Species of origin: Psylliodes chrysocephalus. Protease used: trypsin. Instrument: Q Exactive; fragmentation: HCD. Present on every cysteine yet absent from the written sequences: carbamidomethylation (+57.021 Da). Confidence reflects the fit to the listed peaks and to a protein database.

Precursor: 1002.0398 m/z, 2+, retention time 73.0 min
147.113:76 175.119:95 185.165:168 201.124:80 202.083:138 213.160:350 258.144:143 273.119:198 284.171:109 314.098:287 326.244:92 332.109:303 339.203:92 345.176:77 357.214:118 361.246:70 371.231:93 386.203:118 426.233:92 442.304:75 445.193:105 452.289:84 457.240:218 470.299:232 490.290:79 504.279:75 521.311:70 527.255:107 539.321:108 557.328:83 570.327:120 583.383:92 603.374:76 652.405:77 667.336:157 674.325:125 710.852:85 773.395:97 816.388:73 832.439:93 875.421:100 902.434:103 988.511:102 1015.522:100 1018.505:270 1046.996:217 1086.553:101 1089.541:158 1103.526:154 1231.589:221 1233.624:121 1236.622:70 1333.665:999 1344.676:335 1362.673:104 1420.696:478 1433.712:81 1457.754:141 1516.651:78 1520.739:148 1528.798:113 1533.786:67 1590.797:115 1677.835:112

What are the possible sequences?
VLLSGLSPFAGENDIETLK - very strong

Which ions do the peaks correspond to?
147.113 is y1, 185.165 is a2, 201.124 is internal LS, 213.160 is b2, 258.144 is internal LSG, 326.244 is b3, 345.176 is internal SGLS, 361.246 is y3, 371.231 is internal LLSG, 442.304 is a5, 452.289 is b5-H2O, 470.299 is b5, 490.290 is y4, 583.383 is b6, 603.374 is y5, 652.405 is b7-H2O, 667.336 is y12++, 710.852 is y13++, 832.439 is y7, 1018.505 is y9, 1089.541 is y10, 1236.622 is y11, 1333.665 is y12, 1420.696 is y13, 1533.786 is y14, 1590.797 is y15, 1677.835 is y16

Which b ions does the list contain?
b2, b3, b5 and b6.